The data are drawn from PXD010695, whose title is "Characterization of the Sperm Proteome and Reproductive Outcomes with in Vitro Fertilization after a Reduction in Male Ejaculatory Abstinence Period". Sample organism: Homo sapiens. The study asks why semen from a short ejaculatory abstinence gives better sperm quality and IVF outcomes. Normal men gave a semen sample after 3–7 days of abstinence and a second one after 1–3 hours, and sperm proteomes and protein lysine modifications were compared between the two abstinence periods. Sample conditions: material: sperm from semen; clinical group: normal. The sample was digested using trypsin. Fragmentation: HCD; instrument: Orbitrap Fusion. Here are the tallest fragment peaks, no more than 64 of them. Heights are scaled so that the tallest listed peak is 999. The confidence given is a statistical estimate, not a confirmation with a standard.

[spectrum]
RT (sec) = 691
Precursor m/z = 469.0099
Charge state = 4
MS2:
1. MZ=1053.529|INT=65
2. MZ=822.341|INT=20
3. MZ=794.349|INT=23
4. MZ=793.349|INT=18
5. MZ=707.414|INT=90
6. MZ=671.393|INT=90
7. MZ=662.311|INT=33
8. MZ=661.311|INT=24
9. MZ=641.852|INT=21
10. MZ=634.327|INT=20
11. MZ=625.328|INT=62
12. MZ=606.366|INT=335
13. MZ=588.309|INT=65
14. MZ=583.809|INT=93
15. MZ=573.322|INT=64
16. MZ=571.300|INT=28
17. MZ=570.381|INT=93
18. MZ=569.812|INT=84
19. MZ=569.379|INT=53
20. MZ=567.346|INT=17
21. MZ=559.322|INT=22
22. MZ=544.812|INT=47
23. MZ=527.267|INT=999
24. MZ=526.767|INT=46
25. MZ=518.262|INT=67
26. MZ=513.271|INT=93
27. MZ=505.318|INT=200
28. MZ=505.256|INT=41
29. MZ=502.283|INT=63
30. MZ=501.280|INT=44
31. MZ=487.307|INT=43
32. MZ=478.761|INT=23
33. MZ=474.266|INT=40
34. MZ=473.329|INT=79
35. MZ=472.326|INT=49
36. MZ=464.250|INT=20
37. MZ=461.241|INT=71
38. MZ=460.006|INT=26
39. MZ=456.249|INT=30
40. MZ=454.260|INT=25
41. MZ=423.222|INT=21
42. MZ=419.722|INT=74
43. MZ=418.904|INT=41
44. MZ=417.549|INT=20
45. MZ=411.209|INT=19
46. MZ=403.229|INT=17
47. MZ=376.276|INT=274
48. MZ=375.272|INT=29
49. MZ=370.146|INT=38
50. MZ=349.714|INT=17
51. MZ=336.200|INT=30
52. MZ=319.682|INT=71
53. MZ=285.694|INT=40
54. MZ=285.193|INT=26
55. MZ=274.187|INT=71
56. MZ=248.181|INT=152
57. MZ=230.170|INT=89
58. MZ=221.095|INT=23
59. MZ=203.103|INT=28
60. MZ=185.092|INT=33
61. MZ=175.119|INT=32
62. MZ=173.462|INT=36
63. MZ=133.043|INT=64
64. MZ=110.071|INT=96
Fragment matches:
- 527.267: b7++
- 606.366: y3
- 376.276: y1
- 505.318: y2
- 110.071: immonium H
- 583.809: b8++
- 707.414: y4
- 230.170: whole tag
- 419.722: b5++
- 319.682: b3++
- 461.241: b6-H2O++
- 518.262: b7-H2O++
- 1053.529: b7
- 625.328: b9-H2O++
- 487.307: y2-H2O
- 185.092: int. TT-H2O
- 203.103: int. TT
- 423.222: b9+++
- 634.327: b9++
- 411.209: b5-NH3++
Potential peptides:
* (+229.16)-RHDAETNITTEK(+229.16), almost certain, 99%
Elemental formula: C73[13C]8H135N21[15N]2O27
Calculated monoisotopic mass: 1872.0107 Da
Protein match: Kinesin-like protein KIF1A (KIF1A, Q12756)
Position in protein: 229-240
Precursor neutral mass: 1872.010 Da